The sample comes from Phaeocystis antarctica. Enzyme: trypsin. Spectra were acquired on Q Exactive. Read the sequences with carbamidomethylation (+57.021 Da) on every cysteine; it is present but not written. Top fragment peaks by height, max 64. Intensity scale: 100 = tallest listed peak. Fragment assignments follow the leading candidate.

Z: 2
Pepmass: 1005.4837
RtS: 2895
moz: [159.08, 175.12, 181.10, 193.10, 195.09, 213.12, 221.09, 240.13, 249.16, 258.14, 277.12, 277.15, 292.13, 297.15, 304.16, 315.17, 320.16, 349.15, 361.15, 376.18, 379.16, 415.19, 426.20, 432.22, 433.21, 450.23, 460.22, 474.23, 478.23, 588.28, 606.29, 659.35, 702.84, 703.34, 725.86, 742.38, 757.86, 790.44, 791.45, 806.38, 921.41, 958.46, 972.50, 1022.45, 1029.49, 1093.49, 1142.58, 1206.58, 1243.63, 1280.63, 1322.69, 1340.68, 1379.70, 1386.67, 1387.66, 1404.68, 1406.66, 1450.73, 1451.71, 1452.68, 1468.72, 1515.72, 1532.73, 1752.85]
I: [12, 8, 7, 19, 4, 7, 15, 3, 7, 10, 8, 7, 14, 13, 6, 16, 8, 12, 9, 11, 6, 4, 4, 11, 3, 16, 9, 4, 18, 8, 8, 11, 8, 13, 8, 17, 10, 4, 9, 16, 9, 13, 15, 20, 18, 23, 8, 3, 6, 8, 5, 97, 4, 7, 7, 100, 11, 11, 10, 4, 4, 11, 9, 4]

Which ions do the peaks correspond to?
b2+ (159.08), y1+ (175.12), GY-CO internal (193.10), GY internal (221.09), b3-H2O+ (240.13), b3+ (258.14), YQ internal (292.13), b4-H2O+ (297.15), y2+ (304.16), b4+ (315.17), VGY internal (320.16), GYQ internal (349.15), y3-NH3+ (415.19), y3+ (432.22), a5+ (450.23), b5-H2O+ (460.22), b5+ (478.23), b6-H2O+ (588.28), b6+ (606.29), y6+ (659.35), y13++ (702.84), b7+ (703.34), y7-CH4SO+ (742.38), y14-H2O++ (757.86), y7+ (806.38), y8+ (921.41), y9-CH4SO+ (958.46), y9+ (1022.45), y10-CH4SO+ (1029.49), y10+ (1093.49), y11-CH4SO+ (1142.58), y11+ (1206.58), y13-CH4SO+ (1340.68), y13-H2O+ (1386.67), y13-NH3+ (1387.66), y13+ (1404.68), y14-NH3+ (1515.72), y14+ (1532.73)

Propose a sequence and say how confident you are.
SAVGYQPTLATDM[Oxidation]GGLQER
How sure: very high, 99%

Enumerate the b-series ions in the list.
b2, b3, b4, b5, b6 and b7.

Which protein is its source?
ATP synthase subunit beta (PANT1444_LOCUS20575, A0A7S0I4T9), residues 294 to 312.

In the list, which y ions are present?
y1, y2, y3, y6, y7, y8, y9, y10, y11, y13 and y14.